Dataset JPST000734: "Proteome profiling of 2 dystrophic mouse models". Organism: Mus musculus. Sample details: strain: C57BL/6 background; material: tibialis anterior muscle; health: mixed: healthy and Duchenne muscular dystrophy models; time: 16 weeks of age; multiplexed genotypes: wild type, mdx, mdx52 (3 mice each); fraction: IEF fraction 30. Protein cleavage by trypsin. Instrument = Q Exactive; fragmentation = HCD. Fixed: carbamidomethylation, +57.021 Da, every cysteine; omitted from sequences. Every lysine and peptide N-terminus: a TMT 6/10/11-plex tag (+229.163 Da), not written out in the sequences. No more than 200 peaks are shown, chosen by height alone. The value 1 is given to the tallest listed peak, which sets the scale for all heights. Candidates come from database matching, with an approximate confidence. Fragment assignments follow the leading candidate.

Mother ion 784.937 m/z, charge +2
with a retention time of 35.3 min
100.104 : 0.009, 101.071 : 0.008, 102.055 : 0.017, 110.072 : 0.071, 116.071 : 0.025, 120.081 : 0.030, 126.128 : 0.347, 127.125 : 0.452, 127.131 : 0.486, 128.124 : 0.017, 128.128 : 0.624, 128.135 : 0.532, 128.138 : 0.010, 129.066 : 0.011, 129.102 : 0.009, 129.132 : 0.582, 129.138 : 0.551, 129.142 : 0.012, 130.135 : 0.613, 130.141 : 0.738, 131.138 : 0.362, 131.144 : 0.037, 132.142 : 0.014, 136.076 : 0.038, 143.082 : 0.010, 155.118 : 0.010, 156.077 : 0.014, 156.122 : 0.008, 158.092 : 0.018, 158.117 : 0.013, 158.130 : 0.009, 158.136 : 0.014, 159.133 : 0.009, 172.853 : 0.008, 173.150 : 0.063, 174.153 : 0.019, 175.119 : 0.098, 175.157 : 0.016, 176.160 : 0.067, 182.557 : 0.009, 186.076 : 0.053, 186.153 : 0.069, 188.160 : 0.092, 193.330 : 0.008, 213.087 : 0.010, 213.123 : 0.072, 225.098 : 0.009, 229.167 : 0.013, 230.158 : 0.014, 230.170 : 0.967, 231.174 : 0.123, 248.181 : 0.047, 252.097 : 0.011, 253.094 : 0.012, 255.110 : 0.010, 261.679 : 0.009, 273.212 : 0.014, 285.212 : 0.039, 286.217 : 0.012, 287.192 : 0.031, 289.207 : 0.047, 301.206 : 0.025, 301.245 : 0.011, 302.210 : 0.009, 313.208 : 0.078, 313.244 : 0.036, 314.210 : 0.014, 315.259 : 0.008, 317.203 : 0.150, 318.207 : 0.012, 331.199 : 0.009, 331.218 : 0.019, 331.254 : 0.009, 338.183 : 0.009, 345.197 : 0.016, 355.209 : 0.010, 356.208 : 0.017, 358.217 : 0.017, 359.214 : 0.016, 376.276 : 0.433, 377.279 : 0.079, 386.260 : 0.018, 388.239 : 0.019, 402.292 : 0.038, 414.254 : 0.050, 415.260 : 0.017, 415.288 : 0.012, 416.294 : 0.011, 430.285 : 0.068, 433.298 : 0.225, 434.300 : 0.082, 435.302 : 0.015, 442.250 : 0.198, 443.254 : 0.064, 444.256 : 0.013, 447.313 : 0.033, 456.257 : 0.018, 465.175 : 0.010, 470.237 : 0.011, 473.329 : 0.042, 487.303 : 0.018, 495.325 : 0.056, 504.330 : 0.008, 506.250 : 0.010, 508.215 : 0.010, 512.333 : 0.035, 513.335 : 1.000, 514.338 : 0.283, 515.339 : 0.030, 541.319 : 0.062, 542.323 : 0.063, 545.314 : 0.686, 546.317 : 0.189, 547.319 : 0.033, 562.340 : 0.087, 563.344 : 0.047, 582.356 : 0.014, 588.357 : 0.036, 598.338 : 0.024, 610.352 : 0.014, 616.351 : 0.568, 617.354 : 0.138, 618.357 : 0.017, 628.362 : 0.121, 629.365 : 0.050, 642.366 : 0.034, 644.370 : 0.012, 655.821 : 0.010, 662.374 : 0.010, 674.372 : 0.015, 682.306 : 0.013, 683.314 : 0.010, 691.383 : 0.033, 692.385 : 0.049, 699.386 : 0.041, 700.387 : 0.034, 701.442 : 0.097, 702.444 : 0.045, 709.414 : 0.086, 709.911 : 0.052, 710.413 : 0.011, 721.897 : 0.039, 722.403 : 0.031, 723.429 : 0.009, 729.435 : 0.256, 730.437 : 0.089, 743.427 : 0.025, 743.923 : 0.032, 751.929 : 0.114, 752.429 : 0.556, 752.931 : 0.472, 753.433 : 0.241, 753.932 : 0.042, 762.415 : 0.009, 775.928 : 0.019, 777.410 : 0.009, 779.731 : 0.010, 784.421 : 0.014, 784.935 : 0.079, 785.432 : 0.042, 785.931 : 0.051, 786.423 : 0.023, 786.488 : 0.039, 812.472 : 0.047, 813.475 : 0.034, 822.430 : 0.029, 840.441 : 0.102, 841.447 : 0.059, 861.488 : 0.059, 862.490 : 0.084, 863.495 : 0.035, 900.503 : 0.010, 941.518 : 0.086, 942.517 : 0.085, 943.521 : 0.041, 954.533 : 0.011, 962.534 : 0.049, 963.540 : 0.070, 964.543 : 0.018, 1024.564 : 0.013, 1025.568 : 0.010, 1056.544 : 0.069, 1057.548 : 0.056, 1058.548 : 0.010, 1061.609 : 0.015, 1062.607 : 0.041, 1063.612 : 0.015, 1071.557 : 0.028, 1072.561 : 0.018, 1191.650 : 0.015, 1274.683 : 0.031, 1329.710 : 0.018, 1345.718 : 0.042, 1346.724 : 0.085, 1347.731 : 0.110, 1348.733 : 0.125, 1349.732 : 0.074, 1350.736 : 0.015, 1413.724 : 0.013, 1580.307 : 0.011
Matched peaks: [(376.276, "y(1)"), (513.335, "y(2)"), (628.362, "y(3)"), (840.441, "y(5)"), (1024.564, "y(7)"), (317.203, "b(1)"), (430.285, "b(2)"), (545.314, "b(3)"), (616.351, "b(4)"), (729.435, "b(5)"), (941.518, "b(7)"), (1056.544, "b(8)"), (495.325, "y(2)-H2O"), (610.352, "y(3)-H2O"), (822.430, "y(5)-H2O"), (598.338, "b(4)-H2O"), (289.207, "a(1)"), (402.292, "a(2)"), (588.357, "a(4)"), (701.442, "a(5)"), (775.928, "parent-H2O++"), (784.935, "parent++"), (213.087, "internal PD"), (225.098, "internal N[Deamidated]H-CO"), (253.094, "internal N[Deamidated]H"), (465.175, "internal PDN[Deamidated]H"), (110.072, "imm. H"), (230.170, "intact tag"), (126.128, "reporter ion"), (127.125, "reporter ion"), (127.131, "reporter ion"), (128.124, "reporter ion"), (128.128, "reporter ion"), (128.135, "reporter ion"), (128.138, "reporter ion"), (129.132, "reporter ion"), (129.138, "reporter ion"), (129.142, "reporter ion"), (130.135, "reporter ion"), (130.141, "reporter ion"), (131.138, "reporter ion"), (131.144, "reporter ion"), (132.142, "reporter ion 13C"), (231.174, "intact tag 13C"), (318.207, "b(1) 13C"), (377.279, "y(1) 13C"), (514.338, "y(2) 13C"), (515.339, "y(2) 13C2"), (546.317, "b(3) 13C"), (547.319, "b(3) 13C2"), (617.354, "b(4) 13C"), (618.357, "b(4) 13C2"), (629.365, "y(3) 13C"), (702.444, "a(5) 13C"), (730.437, "b(5) 13C"), (785.432, "parent++ 13C"), (785.931, "parent++ 13C2"), (841.447, "y(5) 13C"), (942.517, "b(7) 13C"), (943.521, "b(7) 13C2"), (1025.568, "y(7) 13C"), (1057.548, "b(8) 13C"), (1058.548, "b(8) 13C2")]
Possible sequences:
#1 SLDAIPDN[Deamidated]HK	confident, 99%
Mods: deamidation on N8 | Calculated mass: 1567.8612 Da | Explained intensity: 68% | Bond coverage: 8 of 9 | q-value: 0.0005 | Protein's organism: Mus musculus | Stretches of unproven order: P6-D7